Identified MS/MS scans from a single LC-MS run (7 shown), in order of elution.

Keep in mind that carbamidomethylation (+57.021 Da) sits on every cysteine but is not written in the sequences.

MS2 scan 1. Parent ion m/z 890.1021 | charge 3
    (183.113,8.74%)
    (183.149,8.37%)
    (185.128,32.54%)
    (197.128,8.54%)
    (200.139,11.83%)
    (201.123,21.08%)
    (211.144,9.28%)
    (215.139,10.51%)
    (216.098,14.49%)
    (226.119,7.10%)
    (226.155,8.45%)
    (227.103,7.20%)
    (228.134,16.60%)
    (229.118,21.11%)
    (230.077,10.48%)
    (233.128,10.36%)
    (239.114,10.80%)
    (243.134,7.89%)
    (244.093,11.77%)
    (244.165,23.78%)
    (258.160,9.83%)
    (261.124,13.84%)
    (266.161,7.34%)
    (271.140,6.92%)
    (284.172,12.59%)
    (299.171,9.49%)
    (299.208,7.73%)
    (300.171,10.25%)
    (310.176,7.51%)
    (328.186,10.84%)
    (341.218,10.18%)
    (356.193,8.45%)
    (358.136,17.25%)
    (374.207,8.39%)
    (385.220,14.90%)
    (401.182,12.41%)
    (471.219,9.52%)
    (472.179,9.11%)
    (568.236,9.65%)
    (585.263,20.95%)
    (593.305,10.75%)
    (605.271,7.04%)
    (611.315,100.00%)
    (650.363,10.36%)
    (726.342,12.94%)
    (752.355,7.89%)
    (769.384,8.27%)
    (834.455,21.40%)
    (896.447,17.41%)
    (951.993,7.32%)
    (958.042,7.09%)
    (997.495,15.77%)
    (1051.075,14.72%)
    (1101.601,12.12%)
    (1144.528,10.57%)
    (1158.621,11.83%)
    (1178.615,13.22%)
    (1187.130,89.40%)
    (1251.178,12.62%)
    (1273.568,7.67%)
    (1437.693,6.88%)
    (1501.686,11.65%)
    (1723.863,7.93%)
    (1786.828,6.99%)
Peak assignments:
284.172 → y2 +HK
385.220 → y3 +T
611.315 → y5 +PE
726.342 → y6 +D
896.447 → y8 +GL
997.495 → y9 +T
1144.528 → y10 +M(+15.99)
1273.568 → y11 +E
1501.686 → y13 +DL
1786.828 → y15 +WV
185.128 → b2 +AI
299.171 → b3 +N
769.384 → b7
266.161 → y2-H2O
593.305 → y5-H2O
1437.693 → y13-CH4SO
752.355 → b7-NH3
328.186 → internal VDL
341.218 → internal NLI
356.193 → internal QNL
358.136 → internal NDQ
401.182 → internal WVD
471.219 → internal INDQ
472.179 → internal NDQN
Candidates: {"AINDQNLIWVDLEM(+15.99)TGLDPETHK": 0.99}

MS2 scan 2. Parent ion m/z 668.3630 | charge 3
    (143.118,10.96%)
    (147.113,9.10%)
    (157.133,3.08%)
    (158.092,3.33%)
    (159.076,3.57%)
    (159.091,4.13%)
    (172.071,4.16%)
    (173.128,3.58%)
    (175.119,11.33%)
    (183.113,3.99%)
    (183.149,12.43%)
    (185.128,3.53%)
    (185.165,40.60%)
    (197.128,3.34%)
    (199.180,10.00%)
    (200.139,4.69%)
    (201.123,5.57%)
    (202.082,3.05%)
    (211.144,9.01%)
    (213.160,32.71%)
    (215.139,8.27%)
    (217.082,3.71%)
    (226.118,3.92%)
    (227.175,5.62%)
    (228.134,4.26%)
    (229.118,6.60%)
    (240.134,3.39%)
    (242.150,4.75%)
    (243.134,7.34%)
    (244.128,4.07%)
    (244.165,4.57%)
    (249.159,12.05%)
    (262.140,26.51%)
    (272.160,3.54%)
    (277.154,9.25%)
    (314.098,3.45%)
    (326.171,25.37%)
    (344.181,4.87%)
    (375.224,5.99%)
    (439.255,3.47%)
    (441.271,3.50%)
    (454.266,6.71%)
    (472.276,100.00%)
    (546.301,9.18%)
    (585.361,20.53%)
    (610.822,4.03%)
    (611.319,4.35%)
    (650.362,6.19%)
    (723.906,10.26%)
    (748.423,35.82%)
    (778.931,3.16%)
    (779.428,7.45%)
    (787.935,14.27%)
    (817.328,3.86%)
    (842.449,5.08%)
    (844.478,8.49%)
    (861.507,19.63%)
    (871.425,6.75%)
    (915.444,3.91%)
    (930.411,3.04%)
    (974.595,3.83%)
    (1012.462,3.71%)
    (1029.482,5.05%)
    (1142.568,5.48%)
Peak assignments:
147.113 → y1 +K
262.140 → y2 +D
375.224 → y3 +L
472.276 → y4 +P
585.361 → y5 +L
748.423 → y6 +Y
861.507 → y7 +L
974.595 → y8 +L
213.160 → b2 +VL
441.271 → b4 +ID
915.444 → b9
1029.482 → b10 +N
1142.568 → b11 +L
244.128 → y2-H2O
454.266 → y4-H2O
844.478 → y7-NH3
1012.462 → b10-NH3
185.165 → a2
172.071 → internal NG
183.149 → internal LP-CO
199.180 → internal LI-CO
200.139 → internal NL-CO
201.123 → internal ID-CO
202.082 → internal SN
211.144 → internal LP
217.082 → internal SE
227.175 → internal LI
228.134 → internal NL
229.118 → internal ID
249.159 → internal LY-CO
277.154 → internal LY
326.171 → internal PLD
439.255 → internal LPLD
Candidates: {"VLIDSESNGNLLYLPLDK": 0.99}

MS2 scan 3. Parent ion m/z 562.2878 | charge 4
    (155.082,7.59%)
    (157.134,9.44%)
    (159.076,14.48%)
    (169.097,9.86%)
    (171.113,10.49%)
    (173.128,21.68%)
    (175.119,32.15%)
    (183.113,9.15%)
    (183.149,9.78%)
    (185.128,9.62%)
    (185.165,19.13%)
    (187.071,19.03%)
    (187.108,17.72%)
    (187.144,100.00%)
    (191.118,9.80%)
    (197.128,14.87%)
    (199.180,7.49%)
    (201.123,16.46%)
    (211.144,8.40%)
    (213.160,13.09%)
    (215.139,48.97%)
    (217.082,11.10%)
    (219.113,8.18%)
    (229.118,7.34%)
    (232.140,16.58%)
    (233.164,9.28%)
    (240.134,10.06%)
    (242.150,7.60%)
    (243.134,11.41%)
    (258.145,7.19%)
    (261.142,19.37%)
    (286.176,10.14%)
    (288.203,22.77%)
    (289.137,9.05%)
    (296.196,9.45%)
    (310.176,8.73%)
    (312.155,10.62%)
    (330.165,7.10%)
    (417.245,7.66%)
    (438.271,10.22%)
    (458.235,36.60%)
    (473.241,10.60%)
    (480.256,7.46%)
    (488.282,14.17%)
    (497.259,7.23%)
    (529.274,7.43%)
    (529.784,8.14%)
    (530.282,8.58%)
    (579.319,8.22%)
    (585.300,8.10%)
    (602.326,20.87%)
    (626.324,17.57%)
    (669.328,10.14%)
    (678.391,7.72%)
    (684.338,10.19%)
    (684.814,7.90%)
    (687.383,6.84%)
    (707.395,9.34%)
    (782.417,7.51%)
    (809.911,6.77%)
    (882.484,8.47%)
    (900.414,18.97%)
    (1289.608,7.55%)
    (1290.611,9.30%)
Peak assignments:
310.176 → y2 +YK
438.271 → y3 +K
684.338 → y5 +MD
900.414 → y7 +SE
1289.608 → y10 +EFI
473.241 → y11(3+) +K
187.071 → b2 +AD
159.076 → a2
258.145 → a3
1290.611 → y10 13C
Candidates: {"ADVTLESIKEFISEMDKYK": 0.90}

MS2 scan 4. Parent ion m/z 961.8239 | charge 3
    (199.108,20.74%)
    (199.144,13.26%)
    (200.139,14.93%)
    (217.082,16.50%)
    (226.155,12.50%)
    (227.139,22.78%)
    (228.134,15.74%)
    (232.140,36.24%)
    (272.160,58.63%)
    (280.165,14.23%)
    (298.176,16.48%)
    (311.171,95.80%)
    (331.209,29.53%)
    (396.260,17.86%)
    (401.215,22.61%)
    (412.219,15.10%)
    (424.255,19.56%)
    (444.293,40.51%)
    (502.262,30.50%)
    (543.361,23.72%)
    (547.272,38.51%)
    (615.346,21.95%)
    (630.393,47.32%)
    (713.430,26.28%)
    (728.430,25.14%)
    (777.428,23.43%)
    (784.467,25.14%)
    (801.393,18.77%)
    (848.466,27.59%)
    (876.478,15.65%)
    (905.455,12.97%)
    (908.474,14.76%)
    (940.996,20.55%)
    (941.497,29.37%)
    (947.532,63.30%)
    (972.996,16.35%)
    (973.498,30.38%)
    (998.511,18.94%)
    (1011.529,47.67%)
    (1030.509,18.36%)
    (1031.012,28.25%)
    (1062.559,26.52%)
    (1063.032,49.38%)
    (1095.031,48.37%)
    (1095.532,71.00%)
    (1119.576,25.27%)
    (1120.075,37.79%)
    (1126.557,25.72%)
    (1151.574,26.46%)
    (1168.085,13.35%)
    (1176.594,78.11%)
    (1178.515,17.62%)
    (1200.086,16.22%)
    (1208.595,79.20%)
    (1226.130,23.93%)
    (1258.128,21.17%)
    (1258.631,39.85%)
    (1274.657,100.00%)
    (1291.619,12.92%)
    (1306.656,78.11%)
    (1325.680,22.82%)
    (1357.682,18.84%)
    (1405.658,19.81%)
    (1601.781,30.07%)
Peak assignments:
232.140 → y2 +GR
331.209 → y3 +V
444.293 → y4 +I
543.361 → y5 +V
630.393 → y6 +S
777.428 → y7 +M(+15.99)
848.466 → y8 +A
1011.529 → y9 +Y
1126.557 → y10 +D
908.474 → y16(2+)
972.996 → y17(2+) +E
1030.509 → y18(2+) +D
1095.031 → y19(2+) +E
1151.574 → y20(2+) +I
1208.595 → y21(2+) +N
1258.128 → y22(2+) +V
1306.656 → y23(2+) +P
272.160 → b3 +GIT
713.430 → y7-CH4SO
784.467 → y8-CH4SO
947.532 → y9-CH4SO
1062.559 → y10-CH4SO
876.478 → y16-CH4SO(2+)
940.996 → y17-CH4SO(2+)
998.511 → y18-CH4SO(2+)
1063.032 → y19-CH4SO(2+)
1119.576 → y20-CH4SO(2+)
1176.594 → y21-CH4SO(2+)
1200.086 → y21-NH3(2+)
1226.130 → y22-CH4SO(2+)
1274.657 → y23-CH4SO(2+)
280.165 → internal TPV-H2O
298.176 → internal TPV
311.171 → internal PVN
412.219 → internal TPVN
424.255 → internal PVNI
941.497 → y17-CH4SO(2+) 13C
973.498 → y17(2+) 13C
1031.012 → y18(2+) 13C
1095.532 → y19(2+) 13C
1120.075 → y20-CH4SO(2+) 13C
1258.631 → y22(2+) 13C
Candidates: {"GITPVNIEDELRGSYLDYAM(+15.99)SVIVGR": 0.99}

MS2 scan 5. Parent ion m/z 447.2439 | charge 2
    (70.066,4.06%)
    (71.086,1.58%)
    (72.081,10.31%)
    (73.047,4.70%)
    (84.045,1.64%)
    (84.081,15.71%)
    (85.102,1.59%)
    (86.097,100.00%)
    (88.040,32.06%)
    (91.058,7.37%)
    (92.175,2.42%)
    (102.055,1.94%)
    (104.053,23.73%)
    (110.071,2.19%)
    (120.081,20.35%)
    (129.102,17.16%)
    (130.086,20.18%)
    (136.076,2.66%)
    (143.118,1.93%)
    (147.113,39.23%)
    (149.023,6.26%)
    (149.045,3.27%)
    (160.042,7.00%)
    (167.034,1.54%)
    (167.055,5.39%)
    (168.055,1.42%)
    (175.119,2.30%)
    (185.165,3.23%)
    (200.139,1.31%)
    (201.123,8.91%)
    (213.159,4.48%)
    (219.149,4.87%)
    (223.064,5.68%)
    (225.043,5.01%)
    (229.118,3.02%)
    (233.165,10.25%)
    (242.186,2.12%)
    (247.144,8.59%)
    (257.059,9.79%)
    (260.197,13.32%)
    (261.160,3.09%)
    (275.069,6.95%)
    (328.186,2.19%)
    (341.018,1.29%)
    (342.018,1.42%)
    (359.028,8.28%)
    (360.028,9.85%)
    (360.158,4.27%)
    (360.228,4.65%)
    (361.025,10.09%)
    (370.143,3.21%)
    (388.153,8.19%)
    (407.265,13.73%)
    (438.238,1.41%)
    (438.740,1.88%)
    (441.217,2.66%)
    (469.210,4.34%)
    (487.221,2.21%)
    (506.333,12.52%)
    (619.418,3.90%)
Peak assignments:
147.113 → y1 +K
260.197 → y2 +L
407.265 → y3 +F
487.221 → b4
129.102 → y1-H2O
130.086 → y1-NH3
242.186 → y2-H2O
469.210 → b4-H2O
84.045 → a1
438.238 → precursor-H2O(2+)
233.165 → internal FL-CO
261.160 → internal FL
84.081 → imm K-NH3
86.097 → imm L/I
88.040 → imm D
120.081 → imm F
Candidates: {"(-17.03)-QDFLFLK": 0.85, "something unlisted": 0.15}

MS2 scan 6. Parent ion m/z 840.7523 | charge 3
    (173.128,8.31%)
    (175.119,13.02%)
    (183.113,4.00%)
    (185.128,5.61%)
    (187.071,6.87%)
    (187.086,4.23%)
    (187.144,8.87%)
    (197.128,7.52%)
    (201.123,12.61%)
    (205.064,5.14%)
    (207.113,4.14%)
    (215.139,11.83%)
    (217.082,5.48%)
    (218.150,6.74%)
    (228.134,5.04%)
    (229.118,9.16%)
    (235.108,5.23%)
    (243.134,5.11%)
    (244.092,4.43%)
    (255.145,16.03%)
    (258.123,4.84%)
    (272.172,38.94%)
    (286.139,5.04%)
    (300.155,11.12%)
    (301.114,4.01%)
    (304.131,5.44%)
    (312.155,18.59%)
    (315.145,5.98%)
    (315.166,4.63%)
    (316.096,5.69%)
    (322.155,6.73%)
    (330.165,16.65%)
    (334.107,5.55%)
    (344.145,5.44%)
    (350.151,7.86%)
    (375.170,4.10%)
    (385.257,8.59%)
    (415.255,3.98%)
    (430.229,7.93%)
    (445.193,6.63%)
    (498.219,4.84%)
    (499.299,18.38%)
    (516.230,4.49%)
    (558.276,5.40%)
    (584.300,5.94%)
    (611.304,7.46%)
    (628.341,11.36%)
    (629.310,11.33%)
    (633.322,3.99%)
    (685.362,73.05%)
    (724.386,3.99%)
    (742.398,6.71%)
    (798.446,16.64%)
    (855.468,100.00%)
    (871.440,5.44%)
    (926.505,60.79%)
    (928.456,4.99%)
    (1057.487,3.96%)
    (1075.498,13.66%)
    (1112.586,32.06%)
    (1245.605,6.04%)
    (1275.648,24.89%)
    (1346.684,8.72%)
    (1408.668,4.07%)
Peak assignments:
175.119 → y1 +R
272.172 → y2 +P
385.257 → y3 +L
499.299 → y4 +N
628.341 → y5 +E
685.362 → y6 +G
798.446 → y7 +L
855.468 → y8 +G
926.505 → y9 +A
1112.586 → y10 +W
1275.648 → y11 +Y
1346.684 → y12 +A
215.139 → b2 +LT
330.165 → b3 +D
558.276 → b5 +LD
629.310 → b6 +A
742.398 → b7 +L
871.440 → b8 +E
928.456 → b9 +G
1075.498 → b10 +M(+15.99)
1245.605 → b12 +VA
1408.668 → b13 +Y
255.145 → y2-NH3
197.128 → b2-H2O
312.155 → b3-H2O
611.304 → b6-H2O
724.386 → b7-H2O
1057.487 → b10-H2O
187.144 → a2
185.128 → internal AL
187.071 → internal DA
201.123 → internal DL-CO
205.064 → internal GM(+15.99)
207.113 → internal AY-CO
217.082 → internal TD
228.134 → internal NL
229.118 → internal DL
235.108 → internal AY
243.134 → internal LE
244.092 → internal EN
258.123 → internal WA
300.155 → internal LDA
301.114 → internal GEN
304.131 → internal GM(+15.99)V
315.145 → internal WAG
316.096 → internal EGM(+15.99)-H2O
322.155 → internal YW-CO
334.107 → internal EGM(+15.99)
344.145 → internal DLD
350.151 → internal YW
375.170 → internal GM(+15.99)VA
445.193 → internal TDLD
Candidates: {"LTDLDALEGM(+15.99)VAYWAGLGENLPR": 0.99}

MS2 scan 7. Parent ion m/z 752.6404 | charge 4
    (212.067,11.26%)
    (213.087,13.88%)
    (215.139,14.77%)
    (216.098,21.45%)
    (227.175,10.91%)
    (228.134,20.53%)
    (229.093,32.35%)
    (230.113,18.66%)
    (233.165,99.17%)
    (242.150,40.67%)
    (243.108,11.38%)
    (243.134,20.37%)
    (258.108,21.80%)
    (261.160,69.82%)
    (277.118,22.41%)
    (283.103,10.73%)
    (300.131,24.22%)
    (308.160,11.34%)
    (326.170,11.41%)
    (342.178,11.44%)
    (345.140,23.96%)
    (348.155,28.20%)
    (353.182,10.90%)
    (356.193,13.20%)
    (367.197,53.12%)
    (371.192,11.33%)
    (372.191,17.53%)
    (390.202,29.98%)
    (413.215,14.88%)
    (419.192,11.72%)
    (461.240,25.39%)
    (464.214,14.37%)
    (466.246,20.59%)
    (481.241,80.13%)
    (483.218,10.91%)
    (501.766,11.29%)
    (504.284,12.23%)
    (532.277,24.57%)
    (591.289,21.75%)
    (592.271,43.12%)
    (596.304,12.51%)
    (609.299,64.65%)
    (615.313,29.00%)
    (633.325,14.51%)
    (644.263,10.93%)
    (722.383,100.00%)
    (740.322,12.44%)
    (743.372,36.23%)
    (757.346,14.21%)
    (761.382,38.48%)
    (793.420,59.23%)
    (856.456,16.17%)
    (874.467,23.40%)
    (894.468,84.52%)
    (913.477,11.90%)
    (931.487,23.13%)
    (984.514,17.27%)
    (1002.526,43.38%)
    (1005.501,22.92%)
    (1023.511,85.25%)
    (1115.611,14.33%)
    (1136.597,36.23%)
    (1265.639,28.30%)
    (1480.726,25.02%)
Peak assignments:
367.197 → y3 +YGK
481.241 → y4 +N
609.299 → y5 +Q
722.383 → y6 +L
793.420 → y7 +A
894.468 → y8 +T
1023.511 → y9 +E
1136.597 → y10 +I
1265.639 → y11 +E
1480.726 → y13 +SQ
261.160 → b2 +LF
390.202 → b3 +E
461.240 → b4 +A
532.277 → b5 +A
633.325 → b6 +T
761.382 → b7 +Q
874.467 → b8 +I
931.487 → b9 +G
1002.526 → b10 +A
1115.611 → b11 +I
464.214 → y4-NH3
592.271 → y5-NH3
353.182 → y6-NH3(2+)
1005.501 → y9-H2O
372.191 → b3-H2O
615.313 → b6-H2O
743.372 → b7-H2O
856.456 → b8-H2O
913.477 → b9-H2O
984.514 → b10-H2O
233.165 → a2
504.284 → a5
215.139 → internal EI-CO
216.098 → internal SQ
227.175 → internal IL
228.134 → internal LN
229.093 → internal NN
230.113 → internal TQ
242.150 → internal QI
243.108 → internal QN
243.134 → internal EI
258.108 → internal QE
277.118 → internal FE
300.131 → internal NNA
342.178 → internal LNN
345.140 → internal SQE
348.155 → internal FEA
356.193 → internal LQN
371.192 → internal QEI
413.215 → internal LNNA
419.192 → internal FEAA
Candidates: {"LFEAATQIGAILNNASQEIETALQNYGK": 0.99}

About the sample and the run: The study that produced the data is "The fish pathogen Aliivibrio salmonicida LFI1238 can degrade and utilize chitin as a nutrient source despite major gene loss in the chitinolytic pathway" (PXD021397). Derived from Aliivibrio salmonicida LFI1238. Sample conditions: strain: LFI1238; medium: minimal medium with 1% beta-chitin as sole carbon source; time: mid-exponential phase. Protease: trypsin. Instrument: Q Exactive; fragmentation: HCD.